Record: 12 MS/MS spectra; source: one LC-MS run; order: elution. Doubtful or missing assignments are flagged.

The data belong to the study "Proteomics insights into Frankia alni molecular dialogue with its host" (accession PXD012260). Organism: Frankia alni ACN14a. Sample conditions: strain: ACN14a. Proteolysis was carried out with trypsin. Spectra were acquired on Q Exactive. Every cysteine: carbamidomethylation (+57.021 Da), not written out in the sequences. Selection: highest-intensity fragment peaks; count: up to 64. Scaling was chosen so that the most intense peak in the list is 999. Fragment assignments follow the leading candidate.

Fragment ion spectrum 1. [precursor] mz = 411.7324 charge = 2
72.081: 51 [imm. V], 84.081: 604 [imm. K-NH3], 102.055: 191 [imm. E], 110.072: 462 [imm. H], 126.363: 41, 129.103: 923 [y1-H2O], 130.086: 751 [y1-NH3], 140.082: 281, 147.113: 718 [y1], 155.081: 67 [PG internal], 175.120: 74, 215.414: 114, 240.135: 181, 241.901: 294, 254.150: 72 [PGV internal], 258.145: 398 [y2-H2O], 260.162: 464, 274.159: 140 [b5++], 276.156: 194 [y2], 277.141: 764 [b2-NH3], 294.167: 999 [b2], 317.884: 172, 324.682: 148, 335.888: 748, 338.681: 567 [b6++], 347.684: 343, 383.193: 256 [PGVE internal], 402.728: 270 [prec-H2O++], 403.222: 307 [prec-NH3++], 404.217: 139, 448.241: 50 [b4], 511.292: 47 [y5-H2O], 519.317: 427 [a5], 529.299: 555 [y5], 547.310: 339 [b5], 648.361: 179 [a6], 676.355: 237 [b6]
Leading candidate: HRPGVEK - firm
Organism: Frankia alni

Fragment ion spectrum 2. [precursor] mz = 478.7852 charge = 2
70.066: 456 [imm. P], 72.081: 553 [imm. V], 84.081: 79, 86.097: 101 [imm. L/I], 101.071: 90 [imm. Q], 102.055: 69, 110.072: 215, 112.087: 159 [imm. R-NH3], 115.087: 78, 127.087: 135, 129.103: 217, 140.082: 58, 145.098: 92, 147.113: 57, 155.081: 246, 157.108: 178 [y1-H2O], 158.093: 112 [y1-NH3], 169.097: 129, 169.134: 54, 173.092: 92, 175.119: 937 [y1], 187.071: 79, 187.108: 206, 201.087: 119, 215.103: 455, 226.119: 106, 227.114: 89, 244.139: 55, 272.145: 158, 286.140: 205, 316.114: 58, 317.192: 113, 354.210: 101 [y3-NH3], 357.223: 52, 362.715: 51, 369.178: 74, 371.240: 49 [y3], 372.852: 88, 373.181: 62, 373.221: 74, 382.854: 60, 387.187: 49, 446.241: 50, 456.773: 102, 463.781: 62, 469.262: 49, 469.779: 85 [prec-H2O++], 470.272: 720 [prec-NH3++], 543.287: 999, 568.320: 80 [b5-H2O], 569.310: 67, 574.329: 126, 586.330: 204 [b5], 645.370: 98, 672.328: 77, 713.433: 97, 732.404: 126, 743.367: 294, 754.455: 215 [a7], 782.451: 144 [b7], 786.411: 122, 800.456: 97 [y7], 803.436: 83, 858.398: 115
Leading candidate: RQTLSPVR - good
Organism: Frankia alni
Likely also present: VDAEPEAAR, 2+, precursor 479.23. Ions: 215.103 [b2], 286.140 [b3], 317.192 [y3], 543.287 [y5], 672.328 [y6], 743.367 [y7], 858.398 [y8]

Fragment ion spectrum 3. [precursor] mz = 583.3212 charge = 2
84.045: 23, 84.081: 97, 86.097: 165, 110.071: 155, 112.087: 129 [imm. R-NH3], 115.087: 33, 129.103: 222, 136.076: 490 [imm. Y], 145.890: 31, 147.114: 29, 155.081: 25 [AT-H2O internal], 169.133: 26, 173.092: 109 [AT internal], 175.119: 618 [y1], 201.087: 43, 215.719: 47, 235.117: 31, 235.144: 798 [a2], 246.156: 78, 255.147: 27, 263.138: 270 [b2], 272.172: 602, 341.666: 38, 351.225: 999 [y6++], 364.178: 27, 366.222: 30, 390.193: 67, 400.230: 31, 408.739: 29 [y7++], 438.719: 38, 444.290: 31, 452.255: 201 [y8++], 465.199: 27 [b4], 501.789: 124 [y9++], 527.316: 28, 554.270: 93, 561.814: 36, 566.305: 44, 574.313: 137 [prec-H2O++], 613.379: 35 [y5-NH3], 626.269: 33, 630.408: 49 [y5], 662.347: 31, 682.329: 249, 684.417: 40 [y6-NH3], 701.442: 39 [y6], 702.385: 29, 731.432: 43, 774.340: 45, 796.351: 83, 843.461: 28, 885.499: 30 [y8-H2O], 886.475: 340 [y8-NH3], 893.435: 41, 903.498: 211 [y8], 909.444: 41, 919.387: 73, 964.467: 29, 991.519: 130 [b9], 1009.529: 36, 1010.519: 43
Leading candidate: YVSDATVVRR - firm
Organism: Frankia alni

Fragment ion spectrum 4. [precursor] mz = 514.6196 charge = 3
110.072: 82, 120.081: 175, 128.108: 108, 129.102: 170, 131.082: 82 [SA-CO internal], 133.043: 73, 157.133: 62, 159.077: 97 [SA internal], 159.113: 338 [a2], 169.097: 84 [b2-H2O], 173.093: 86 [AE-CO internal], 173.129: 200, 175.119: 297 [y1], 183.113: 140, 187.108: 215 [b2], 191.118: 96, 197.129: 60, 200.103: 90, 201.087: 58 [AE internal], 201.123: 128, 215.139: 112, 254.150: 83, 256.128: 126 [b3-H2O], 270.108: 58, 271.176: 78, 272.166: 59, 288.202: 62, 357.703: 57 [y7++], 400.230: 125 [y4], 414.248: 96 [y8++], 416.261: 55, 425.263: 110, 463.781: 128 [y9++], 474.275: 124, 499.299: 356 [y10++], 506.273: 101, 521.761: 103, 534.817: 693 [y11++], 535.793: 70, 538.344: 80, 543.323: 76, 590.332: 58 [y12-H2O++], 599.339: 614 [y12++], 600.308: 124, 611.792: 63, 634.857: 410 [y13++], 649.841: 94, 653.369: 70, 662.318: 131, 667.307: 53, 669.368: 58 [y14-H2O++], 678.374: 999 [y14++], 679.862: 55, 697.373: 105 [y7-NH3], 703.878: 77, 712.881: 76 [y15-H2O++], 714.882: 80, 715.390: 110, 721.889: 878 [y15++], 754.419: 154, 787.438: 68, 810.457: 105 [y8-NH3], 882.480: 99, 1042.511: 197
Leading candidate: VSSAEAAVLSARPAGR - firm
Organism: Frankia alni
Likely also present: VTAAGVCQTDIHIR, 3+, precursor 514.27. Ions: 201.123 [b2], 288.202 [y2], 425.263 [y3], 538.344 [y4], 653.369 [y5], 754.419 [y6], 882.480 [y7], 1042.511 [y8]

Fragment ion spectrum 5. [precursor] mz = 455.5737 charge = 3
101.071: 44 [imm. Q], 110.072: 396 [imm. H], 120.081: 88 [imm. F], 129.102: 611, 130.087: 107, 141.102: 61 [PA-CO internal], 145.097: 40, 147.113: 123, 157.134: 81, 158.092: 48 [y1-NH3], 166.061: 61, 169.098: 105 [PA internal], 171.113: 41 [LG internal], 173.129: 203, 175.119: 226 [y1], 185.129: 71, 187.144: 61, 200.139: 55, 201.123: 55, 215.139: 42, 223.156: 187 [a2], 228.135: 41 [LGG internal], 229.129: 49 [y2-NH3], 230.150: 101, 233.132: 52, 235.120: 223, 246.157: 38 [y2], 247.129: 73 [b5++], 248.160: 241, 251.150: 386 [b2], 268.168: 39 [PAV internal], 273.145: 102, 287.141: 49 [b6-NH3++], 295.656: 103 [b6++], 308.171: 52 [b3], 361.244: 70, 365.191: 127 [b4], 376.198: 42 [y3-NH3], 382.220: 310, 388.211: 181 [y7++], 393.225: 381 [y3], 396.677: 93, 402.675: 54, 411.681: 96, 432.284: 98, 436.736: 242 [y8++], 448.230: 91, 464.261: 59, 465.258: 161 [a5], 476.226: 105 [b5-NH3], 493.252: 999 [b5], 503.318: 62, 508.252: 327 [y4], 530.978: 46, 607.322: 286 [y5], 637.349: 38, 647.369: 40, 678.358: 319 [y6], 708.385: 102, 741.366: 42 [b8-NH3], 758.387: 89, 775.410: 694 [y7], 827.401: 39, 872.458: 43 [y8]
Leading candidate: HLGGQPPAVDFAR - firm
Organism: Frankia alni

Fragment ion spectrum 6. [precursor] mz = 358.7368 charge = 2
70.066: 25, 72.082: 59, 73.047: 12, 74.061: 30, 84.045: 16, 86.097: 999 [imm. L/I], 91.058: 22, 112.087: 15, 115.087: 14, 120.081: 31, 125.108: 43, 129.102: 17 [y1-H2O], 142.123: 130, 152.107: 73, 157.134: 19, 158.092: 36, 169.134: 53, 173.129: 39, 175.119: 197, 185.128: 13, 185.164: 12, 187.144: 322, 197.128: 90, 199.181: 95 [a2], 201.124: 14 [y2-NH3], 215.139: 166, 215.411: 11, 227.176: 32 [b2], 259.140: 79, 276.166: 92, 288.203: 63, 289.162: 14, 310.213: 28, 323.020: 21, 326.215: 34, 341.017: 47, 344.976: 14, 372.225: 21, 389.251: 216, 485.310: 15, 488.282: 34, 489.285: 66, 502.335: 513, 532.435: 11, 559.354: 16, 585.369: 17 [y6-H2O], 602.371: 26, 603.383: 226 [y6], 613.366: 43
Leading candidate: LLSGKAK - fair

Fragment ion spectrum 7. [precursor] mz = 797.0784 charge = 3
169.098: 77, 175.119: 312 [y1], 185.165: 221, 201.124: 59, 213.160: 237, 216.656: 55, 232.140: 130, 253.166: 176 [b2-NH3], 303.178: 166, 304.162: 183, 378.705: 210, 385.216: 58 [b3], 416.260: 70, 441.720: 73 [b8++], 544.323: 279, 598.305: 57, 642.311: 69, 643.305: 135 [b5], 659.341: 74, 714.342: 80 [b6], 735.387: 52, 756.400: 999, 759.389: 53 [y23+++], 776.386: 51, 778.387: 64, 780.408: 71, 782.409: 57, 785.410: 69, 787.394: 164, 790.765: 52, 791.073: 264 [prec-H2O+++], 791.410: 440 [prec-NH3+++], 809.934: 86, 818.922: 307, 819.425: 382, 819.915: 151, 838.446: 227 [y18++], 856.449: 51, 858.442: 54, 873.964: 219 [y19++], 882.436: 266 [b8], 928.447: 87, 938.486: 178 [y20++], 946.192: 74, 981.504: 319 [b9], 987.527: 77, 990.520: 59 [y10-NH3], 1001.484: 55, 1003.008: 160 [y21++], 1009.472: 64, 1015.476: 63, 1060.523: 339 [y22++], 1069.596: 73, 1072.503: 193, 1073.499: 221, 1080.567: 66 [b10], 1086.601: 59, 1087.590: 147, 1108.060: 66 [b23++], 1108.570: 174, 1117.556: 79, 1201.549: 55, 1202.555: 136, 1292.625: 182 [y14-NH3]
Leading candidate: IRDEEAPAVVGGSTGGSASGLFRR - good
Organism: Frankia alni

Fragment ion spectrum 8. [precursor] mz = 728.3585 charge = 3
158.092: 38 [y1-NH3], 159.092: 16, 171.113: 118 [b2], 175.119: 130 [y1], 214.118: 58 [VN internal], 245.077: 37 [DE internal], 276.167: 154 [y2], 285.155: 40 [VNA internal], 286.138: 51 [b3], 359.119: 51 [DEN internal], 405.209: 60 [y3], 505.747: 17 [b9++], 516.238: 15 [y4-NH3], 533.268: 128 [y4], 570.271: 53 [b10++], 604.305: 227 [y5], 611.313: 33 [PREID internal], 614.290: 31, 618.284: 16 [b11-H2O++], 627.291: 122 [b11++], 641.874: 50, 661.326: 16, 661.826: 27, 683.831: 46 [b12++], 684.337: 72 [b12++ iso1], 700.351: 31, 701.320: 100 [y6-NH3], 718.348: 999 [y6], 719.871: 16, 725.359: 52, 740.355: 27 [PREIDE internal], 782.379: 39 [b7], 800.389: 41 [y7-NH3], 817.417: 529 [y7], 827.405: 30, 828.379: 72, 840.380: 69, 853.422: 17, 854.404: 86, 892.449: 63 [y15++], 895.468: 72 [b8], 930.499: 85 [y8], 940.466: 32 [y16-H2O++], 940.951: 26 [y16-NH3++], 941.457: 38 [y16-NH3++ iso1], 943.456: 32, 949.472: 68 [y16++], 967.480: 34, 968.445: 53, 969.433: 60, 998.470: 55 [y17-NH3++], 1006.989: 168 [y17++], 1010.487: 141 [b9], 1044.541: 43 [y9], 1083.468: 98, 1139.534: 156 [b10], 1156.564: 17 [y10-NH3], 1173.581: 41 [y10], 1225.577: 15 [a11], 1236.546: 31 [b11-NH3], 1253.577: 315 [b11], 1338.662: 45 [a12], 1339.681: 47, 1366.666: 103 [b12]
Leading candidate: AVDNPREIDENLVNAQETR - firm
Organism: Frankia alni

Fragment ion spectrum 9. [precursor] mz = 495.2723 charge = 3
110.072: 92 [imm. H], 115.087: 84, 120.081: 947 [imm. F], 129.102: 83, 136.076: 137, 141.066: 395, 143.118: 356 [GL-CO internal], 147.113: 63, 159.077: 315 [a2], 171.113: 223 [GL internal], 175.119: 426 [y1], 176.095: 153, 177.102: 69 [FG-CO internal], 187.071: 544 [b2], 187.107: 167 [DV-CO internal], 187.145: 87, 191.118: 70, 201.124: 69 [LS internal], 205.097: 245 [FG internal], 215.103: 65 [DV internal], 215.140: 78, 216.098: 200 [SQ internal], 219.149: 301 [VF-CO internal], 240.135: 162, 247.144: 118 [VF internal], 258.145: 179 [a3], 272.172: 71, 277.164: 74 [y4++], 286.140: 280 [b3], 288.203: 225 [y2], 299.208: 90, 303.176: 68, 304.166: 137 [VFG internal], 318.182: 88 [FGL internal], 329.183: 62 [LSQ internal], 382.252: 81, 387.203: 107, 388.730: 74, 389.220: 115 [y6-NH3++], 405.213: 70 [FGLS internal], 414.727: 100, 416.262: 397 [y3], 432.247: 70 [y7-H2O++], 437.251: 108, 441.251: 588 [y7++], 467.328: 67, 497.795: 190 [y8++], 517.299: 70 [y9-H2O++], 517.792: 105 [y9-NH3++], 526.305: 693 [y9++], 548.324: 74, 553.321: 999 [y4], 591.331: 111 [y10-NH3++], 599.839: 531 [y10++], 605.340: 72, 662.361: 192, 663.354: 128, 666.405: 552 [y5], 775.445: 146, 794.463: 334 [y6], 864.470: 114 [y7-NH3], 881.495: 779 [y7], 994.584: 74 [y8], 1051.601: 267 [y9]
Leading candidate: ADVFGLSQLHQLR - firm
Organism: Frankia alni

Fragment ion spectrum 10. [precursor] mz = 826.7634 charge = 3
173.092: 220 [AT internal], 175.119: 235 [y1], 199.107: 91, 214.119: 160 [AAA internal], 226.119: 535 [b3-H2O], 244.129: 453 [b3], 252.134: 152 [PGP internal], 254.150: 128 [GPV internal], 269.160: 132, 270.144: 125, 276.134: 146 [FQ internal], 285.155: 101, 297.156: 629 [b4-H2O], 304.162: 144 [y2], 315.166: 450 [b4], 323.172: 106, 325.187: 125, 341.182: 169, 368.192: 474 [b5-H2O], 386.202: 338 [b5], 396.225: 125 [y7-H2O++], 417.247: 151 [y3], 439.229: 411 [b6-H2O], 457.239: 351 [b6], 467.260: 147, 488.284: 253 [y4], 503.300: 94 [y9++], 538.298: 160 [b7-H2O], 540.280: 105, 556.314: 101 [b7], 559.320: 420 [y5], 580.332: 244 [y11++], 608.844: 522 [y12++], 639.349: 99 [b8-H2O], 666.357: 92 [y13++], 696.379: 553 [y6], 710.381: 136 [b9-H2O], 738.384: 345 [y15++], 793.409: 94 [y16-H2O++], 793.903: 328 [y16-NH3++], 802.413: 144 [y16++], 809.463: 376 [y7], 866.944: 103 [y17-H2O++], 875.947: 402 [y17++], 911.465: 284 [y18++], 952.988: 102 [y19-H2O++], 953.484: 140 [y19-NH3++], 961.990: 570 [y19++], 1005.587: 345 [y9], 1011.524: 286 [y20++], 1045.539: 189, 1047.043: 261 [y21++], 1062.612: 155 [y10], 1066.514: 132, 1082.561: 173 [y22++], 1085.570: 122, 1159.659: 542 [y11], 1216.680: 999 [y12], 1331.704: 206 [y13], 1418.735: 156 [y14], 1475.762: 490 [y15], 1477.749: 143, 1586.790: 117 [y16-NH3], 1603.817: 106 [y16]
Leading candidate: AATAAAVTAFQGSDGPGPVLHAALER - firm
Organism: Frankia alni

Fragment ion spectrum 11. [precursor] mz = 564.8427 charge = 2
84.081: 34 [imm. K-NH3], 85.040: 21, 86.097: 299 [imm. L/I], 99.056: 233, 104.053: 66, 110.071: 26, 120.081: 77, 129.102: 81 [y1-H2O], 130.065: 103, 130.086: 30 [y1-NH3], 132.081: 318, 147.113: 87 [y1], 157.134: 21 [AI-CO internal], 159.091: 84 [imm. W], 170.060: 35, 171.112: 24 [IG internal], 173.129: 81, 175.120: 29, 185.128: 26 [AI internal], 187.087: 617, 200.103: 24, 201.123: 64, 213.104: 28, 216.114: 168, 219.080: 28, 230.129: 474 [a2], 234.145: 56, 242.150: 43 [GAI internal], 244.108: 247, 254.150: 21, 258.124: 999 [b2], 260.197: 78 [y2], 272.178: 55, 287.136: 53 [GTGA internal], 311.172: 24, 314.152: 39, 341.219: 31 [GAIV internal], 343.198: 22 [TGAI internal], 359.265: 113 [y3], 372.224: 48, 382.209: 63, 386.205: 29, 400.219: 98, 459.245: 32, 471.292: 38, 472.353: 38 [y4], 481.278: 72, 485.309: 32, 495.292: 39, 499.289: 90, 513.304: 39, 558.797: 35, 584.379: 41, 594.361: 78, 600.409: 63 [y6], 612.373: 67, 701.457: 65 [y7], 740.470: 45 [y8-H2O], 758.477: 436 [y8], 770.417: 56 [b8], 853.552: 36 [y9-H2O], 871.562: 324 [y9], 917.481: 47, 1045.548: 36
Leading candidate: AWIGTGAIVLK - firm
Organism: Frankia alni

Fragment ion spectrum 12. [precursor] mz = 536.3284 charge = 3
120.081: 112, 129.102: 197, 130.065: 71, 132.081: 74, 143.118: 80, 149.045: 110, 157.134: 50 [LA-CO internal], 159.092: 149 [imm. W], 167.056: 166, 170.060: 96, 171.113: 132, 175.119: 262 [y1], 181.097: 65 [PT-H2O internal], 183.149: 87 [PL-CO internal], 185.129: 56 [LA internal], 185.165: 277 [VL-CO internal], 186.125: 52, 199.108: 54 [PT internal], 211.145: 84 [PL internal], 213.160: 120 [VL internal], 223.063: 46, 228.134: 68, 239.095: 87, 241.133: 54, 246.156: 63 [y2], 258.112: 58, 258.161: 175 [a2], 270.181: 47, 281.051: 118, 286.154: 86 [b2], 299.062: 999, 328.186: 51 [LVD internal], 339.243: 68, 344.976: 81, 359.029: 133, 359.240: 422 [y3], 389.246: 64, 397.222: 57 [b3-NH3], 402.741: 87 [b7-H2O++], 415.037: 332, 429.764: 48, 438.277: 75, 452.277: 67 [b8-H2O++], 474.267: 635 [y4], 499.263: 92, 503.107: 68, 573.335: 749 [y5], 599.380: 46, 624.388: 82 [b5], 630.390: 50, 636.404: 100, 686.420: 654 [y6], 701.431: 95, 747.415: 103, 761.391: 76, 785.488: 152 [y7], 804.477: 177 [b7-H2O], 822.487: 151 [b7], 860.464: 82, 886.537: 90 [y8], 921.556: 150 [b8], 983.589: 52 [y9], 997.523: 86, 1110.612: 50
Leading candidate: WVKPLPTVLVDLAR - firm
Organism: Frankia alni
Likely also present: LGGLGVLHVEGLWTR, 3+, precursor 536.31. Ions: 171.113 [b2], 228.134 [b3], 761.391 [y6], 860.464 [y7], 997.523 [y8], 1110.612 [y9]